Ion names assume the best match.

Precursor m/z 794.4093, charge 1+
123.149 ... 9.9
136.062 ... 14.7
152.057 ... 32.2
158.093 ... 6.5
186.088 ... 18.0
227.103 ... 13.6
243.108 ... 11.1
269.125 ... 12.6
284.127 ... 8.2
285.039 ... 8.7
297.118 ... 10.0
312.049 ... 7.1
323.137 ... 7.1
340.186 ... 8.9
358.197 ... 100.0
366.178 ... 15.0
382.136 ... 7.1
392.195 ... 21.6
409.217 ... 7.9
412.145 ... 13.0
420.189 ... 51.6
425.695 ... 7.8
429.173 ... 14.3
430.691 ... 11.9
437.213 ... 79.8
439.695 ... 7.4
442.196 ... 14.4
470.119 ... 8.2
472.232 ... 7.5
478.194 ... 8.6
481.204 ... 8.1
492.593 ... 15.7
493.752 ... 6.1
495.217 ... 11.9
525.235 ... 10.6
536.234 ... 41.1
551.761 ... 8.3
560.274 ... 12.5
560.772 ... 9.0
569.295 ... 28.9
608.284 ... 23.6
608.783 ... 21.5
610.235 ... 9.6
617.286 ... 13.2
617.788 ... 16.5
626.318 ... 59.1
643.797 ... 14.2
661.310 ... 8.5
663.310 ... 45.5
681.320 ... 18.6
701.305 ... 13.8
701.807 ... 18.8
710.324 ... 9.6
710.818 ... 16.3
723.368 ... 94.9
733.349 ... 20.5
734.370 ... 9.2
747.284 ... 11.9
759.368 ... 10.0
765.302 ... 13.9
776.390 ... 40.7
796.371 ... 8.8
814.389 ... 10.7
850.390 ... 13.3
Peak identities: 358.197 = y3 +PEL; 472.232 = y4 +N; 569.295 = y5 +P; 626.318 = y6 +G; 723.368 = y7 +P; 437.213 = b5; 663.310 = b7 +PE; 340.186 = y3-H2O; 420.189 = b5-NH3; 409.217 = a5; 776.390 = precursor-H2O; 227.103 = int PE; 269.125 = int GPN; 366.178 = int PGPN
Best match: APGPNPEL - very high, 99%
Intensity explained: 46% | Bond coverage: 6 of 7 | Protein: Nuclear receptor coactivator 6 (NCOA6, Q14686) | Location: 196-203 | Measured neutral mass: 793.402 Da

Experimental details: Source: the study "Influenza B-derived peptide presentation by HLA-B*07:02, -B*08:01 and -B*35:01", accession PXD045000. Sample origin: Homo sapiens. Sample details: strain: C1R.B*35:01; material: B-lymphoblastoid cells; genotype: transfected with HLA-B*35:01; treatment: uninfected; extract: HLA class I peptides immunopurified with W6/32 antibody; fraction: pool 1. Which protease was used? None; the peptides were measured undigested. The instrument was Q Exactive.